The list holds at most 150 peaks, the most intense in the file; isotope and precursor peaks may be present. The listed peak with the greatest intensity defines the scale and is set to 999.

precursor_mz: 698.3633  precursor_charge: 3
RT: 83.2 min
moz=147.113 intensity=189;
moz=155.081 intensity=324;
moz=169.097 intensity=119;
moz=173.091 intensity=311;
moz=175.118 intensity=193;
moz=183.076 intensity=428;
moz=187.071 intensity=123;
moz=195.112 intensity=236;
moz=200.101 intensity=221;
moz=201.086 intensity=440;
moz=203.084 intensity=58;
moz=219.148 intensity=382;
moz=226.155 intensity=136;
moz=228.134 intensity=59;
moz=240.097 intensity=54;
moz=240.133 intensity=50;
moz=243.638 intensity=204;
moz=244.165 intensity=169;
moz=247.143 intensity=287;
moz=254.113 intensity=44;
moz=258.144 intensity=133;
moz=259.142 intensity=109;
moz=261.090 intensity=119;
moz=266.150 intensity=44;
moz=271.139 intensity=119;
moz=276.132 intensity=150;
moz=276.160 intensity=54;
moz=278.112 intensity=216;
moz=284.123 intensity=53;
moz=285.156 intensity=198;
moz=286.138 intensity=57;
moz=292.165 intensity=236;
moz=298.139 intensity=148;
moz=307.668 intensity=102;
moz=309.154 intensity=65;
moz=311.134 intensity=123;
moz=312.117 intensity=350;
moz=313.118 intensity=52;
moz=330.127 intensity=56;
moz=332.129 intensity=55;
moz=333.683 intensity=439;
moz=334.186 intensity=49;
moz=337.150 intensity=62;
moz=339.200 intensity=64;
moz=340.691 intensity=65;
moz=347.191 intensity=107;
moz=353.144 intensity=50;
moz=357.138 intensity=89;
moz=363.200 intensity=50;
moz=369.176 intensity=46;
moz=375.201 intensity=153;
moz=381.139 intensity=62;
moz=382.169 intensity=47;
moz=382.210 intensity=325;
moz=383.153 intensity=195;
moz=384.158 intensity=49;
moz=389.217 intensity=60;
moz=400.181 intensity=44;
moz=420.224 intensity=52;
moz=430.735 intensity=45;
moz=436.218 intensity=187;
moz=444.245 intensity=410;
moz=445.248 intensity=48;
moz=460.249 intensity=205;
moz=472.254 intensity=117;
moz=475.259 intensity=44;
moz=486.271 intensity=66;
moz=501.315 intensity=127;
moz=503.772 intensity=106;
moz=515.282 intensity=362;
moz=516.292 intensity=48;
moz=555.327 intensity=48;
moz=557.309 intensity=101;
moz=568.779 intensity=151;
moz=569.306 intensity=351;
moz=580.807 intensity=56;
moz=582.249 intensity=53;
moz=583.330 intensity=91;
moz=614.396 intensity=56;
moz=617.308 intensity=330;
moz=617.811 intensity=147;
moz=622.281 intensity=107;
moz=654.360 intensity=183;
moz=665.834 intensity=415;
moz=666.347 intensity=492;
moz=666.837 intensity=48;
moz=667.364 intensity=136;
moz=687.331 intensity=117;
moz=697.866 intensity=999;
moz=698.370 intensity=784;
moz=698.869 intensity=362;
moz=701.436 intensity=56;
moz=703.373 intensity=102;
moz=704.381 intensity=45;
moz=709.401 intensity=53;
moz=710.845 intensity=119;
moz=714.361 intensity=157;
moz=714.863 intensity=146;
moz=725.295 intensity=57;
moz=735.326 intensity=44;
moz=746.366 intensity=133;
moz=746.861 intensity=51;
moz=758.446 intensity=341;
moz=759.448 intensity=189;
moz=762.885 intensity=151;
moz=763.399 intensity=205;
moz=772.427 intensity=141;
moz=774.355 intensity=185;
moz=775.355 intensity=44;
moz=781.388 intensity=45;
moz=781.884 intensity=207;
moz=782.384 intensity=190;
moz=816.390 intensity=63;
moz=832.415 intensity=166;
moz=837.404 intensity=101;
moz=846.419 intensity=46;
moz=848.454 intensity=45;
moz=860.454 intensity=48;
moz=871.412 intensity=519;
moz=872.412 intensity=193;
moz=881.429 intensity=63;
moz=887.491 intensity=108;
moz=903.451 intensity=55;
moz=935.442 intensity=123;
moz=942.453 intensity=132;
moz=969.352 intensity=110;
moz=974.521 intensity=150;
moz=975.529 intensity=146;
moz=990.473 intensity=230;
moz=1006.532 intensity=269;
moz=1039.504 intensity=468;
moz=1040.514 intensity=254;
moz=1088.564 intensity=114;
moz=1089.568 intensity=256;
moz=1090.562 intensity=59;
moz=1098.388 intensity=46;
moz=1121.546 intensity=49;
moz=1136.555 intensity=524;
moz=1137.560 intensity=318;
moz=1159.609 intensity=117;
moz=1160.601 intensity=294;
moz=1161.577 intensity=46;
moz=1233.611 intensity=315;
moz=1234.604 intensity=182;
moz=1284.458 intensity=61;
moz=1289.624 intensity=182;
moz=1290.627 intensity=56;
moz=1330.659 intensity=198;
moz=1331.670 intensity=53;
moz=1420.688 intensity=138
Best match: VFQPPPPPPPPAPSGDAPAEK
Chance of being right: 0.99
Calculated mass: 2092.0629 Da | Mass error: +2.4 ppm | Matched intensity: 34% | Backbone bonds with an ion: 17 of 20 | From protein: Protein phosphatase 1 regulatory subunit 9B (PPP1R9B, F7G993) | Protein positions: 250-270 | Taxon: Macaca mulatta | Stretches of unproven order: V1-F2, G15-D16, A19-E20
Annotation:
- 147.113: y1
- 219.148: a2
- 240.133: internal APA
- 247.143: b2
- 258.144: y5^2
- 266.150: internal PPA
- 284.123: internal DAP
- 292.165: internal PPP
- 298.139: internal PAE
- 347.191: y3
- 357.138: internal PSGD
- 363.200: internal PPPA
- 369.176: internal APAE
- 375.201: b3
- 389.217: internal PPPP
- 420.224: internal QPPP
- 444.245: y4
- 445.248: y4 13C
- 472.254: b4
- 486.271: internal PPPPP
- 515.282: y5
- 557.309: internal PPPPPA
- 568.779: y12^2
- 569.306: b5
- 617.308: y13^2
- 617.811: y13^2 13C
- 665.834: y14^2
- 687.331: y7
- 714.361: y15^2
- 714.863: y15^2 13C
- 762.885: y16^2
- 774.355: y8
- 775.355: y8 13C
- 871.412: y9
- 872.412: y9 13C
- 942.453: y10
- 1039.504: y11
- 1040.514: y11 13C
- 1136.555: y12
- 1137.560: y12 13C
- 1233.611: y13
- 1330.659: y14
- 1331.670: y14 13C
Looks chimeric with: EAEAQAAMEANSEGSLTRPK [z=3] - b2 201.086, y2 244.165, b3 330.127, y4 501.315, y5 614.396, y7 758.446, y8 887.491, y9 974.521, y10 1088.564, y11 1159.609

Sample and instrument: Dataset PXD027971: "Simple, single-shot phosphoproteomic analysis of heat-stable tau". The study's record names Macaca mulatta and Rattus norvegicus. Sample details: material: dorsolateral prefrontal cortex; time: 25.3 years of age; age group: aged; extract: heat-stable fraction, total lysate (unenriched). The protease here was trypsin. Instrument used: Q Exactive.